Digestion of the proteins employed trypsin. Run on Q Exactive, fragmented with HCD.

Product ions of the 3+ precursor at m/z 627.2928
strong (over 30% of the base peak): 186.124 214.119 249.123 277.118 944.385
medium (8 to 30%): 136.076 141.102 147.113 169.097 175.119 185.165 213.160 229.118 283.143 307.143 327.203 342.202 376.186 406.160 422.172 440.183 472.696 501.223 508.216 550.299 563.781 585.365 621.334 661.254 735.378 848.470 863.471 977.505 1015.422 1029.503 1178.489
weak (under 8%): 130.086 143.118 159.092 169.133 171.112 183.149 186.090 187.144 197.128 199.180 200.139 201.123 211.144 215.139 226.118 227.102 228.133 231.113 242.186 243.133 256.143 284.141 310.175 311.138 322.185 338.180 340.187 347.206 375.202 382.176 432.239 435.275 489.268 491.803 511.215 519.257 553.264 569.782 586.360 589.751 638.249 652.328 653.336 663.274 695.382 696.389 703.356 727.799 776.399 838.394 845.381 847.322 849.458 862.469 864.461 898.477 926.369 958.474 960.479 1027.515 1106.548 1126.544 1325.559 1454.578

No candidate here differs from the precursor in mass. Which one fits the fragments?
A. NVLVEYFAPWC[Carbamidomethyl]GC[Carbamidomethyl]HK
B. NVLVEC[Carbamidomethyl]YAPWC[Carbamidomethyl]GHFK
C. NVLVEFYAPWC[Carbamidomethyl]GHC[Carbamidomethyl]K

Answer: C
The number of matched b and y ions is 14 for A, 7 for B and 17 for C.

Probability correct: 99%
Marked peaks: 147.113: y1, 307.143: y2, 501.223: y4, 661.254: y5, 847.322: y6, 944.385: y7, 472.696: y7++, 1015.422: y8, 508.216: y8++, 1178.489: y9, 589.751: y9++, 1325.559: y10, 663.274: y10++, 1454.578: y11, 727.799: y11++, 214.119: b2, 327.203: b3, 130.086: y1-NH3, 310.175: b3-NH3, 186.124: a2, 342.202: internal LVE, 376.186: internal VEF, 382.176: internal FYA, 422.172: internal EFY-H2O, 440.183: internal EFY, 489.268: internal LVEF, 511.215: internal EFYA, 638.249: internal PWC[Carbamidomethyl]GH, 136.076: Imm-Y, 159.092: Imm-W
Likely co-fragmented peptide: FEELNADLFR (2+, m/z 627.31): 175.119: y1, 277.118: b2, 322.185: y2, 406.160: b3, 550.299: y4, 621.334: y5, 735.378: y6, 977.505: y8, 1106.548: y9